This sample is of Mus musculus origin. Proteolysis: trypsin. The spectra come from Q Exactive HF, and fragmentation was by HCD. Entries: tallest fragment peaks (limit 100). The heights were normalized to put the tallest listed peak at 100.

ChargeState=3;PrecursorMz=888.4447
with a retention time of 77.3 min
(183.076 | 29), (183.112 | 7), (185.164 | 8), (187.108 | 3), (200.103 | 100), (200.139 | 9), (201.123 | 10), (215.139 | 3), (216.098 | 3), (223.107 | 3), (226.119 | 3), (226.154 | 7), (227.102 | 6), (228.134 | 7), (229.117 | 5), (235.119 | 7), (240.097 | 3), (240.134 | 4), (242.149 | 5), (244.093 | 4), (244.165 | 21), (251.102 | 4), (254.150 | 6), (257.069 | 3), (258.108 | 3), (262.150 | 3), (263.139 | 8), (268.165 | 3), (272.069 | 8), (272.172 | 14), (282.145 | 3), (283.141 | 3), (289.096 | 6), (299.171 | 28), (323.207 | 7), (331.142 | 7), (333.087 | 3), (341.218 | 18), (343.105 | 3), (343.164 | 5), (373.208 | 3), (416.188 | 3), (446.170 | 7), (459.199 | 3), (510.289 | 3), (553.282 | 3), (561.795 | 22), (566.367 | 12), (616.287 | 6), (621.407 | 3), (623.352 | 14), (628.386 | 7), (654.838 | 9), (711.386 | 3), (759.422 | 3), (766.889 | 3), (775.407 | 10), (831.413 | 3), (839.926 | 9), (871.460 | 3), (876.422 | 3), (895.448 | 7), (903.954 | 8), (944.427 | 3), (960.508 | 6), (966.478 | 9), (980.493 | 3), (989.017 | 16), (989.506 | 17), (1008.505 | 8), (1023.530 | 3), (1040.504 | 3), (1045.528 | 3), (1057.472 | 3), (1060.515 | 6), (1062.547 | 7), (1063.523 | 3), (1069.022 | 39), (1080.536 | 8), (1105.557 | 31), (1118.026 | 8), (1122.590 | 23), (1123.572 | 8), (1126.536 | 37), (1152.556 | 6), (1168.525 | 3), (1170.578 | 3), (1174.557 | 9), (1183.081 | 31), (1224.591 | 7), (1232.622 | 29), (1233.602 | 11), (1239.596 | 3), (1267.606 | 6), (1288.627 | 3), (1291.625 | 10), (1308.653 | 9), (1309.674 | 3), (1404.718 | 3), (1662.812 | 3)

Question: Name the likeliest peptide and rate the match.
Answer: AQVLDC[Carbamidomethyl]GLQEQLWPHMESLRPR (0.99)

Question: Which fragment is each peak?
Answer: 183.076: b2-17; 183.112: internal-SL-18; 200.103: b2; 200.139: internal-QV-28; 201.123: internal-SL; 228.134: internal-QV; 229.117: internal-LD; 235.119: internal-PH; 240.097: internal-QE-18; 242.149: internal-LQ; 258.108: internal-QE; 272.172: y2; 282.145: b3-17; 299.171: b3; 331.142: internal-C[Carbamidomethyl]GL; 333.087: internal-DC[Carbamidomethyl]G; 341.218: internal-QVL; 446.170: internal-LDC[Carbamidomethyl]G; 459.199: internal-C[Carbamidomethyl]GLQ; 553.282: y9-17^2+; 561.795: y9^2+; 628.386: y5; 654.838: y10^2+; 711.386: y11^2+; 766.889: y12-17^2+; 775.407: y12^2+; 831.413: y13-17^2+; 839.926: y13^2+; 871.460: y7-17; 895.448: y14-17^2+; 903.954: y14^2+; 960.508: y15^2+; 980.493: y16-17^2+; 989.017: y16^2+; 1008.505: y8-17; 1060.515: y17-17^2+; 1069.022: y17^2+; 1105.557: y9-17; 1118.026: y18-17^2+; 1122.590: y9; 1126.536: y18^2+; 1174.557: y19-17^2+; 1183.081: y19^2+; 1232.622: y20^2+; 1291.625: y10-17; 1308.653: y10; 1404.718: y11-17